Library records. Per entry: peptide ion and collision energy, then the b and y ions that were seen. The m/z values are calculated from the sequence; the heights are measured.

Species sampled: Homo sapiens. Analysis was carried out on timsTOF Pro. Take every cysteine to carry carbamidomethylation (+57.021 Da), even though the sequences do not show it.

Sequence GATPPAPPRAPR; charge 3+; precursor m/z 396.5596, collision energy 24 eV
298.685	518	y5^2
343.209	209	y3
347.211	633	y6^2
382.730	565	y7^2
423.235	345	b9^2
424.219	450	b5
431.256	999	y8^2
479.783	408	y9^2
530.307	429	y10^2
596.363	387	y5
693.415	293	y6
764.453	209	y7
845.463	246	b9
861.505	251	y8

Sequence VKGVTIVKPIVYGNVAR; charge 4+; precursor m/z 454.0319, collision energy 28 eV
228.171	345	b2
246.156	406	y2
345.224	305	y3
384.261	190	b4
413.281	363	b8^2
459.267	504	y4
485.308	124	b5
516.289	999	y5
518.350	308	b10^2
558.830	190	y10^2
567.884	363	b11^2
598.392	325	b6
608.364	60	y11^2
679.352	910	y6
697.461	337	b7
778.421	285	y7
825.556	107	b8
891.505	279	y8
922.608	158	b9
988.557	317	y9
1035.693	26	b10

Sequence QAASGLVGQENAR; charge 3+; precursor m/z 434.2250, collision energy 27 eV
309.154	872	y5^2
360.199	681	y3
415.194	427	b5
489.242	681	y4
528.278	560	b6
617.300	352	y5
674.322	999	y6
773.390	289	y7

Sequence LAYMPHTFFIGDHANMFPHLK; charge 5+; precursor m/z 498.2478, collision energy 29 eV
260.197	999	y2
397.256	439	y3
494.309	560	y4
641.377	719	y5
690.348	654	y12^2
772.417	137	y6
801.382	525	b14^2
858.404	388	b15^2
957.497	338	y8

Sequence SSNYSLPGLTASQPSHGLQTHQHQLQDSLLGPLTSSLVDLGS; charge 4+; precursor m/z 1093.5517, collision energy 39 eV
289.114	375	b3
452.178	436	b4
490.251	557	y5
539.210	999	b5
652.294	490	b6
690.367	394	y7
749.346	605	b7
777.399	442	y8
878.447	539	y9
899.442	890	b18^2
919.452	412	b9
1020.500	581	b10
1091.537	527	b11
1145.605	121	y12
1146.554	254	b22^2
1399.684	539	b26^2

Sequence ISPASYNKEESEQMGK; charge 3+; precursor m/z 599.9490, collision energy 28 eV
469.200	330	y8^2
533.248	595	y9^2
590.269	768	y10^2
679.308	421	y6
715.317	999	y12^2
750.835	438	y13^2
799.362	818	y14^2
808.351	669	y7
842.878	380	y15^2

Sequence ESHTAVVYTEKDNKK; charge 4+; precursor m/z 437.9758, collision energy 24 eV
389.251	277	y3
431.735	999	y7^2
504.278	437	y4
513.267	633	y8^2
526.226	526	b5
562.801	874	y9^2
632.373	571	y5
724.362	116	b7
761.415	696	y6
862.463	508	y7

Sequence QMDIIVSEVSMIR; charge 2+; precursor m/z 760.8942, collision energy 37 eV
260.106	386	b2
375.133	999	b3
419.243	280	y3
488.217	449	b4
506.276	412	y4
601.301	380	b5
605.344	285	y5
700.370	354	b6
734.387	407	y6
787.402	307	b7
821.419	513	y7
920.487	629	y8
1015.513	370	b9
1033.571	423	y9
1146.655	190	y10
1261.682	116	y11

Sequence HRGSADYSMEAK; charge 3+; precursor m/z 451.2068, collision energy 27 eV
312.646	834	b6^2
437.694	999	b8^2
478.233	518	y4
565.265	278	y5
624.285	751	b6
728.328	466	y6
843.355	631	y7

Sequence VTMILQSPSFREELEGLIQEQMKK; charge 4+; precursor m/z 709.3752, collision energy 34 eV
509.292	777	y8^2
534.307	899	y4
663.349	799	y5
787.908	955	y13^2
791.408	577	y6
870.475	721	b8
904.492	411	y7
1017.576	777	y8
1031.536	999	y17^2
1074.598	699	y9
1075.052	810	y18^2

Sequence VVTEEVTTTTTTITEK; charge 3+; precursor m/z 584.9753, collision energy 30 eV
276.155	697	y2
377.203	463	y3
397.219	563	y7^2
429.234	550	b4
490.287	456	y4
558.277	510	b5
591.335	899	y5
657.345	999	b6
692.383	302	y6
758.393	248	b7
793.430	496	y7
894.478	617	y8
995.526	355	y9
1061.536	309	b10
1096.573	503	y10
1195.642	409	y11

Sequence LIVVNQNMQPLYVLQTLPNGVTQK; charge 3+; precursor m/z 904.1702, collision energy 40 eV
227.175	136	b2
326.244	493	b3
372.206	345	y7^2
376.219	347	y3
425.312	289	b4
475.287	428	y4
532.309	186	y5
539.355	189	b5
646.352	133	y6
667.414	264	b6
743.405	999	y7
781.457	161	b7
835.977	23	y15^2
856.489	302	y8
900.007	118	y16^2
912.497	184	b8
957.536	199	y9
1040.556	332	b9
1085.595	161	y10
1086.578	204	y19^2
1137.609	116	b10
1198.679	206	y11
1250.693	181	b11
1297.747	83	y12
1413.756	121	b12
1460.811	83	y13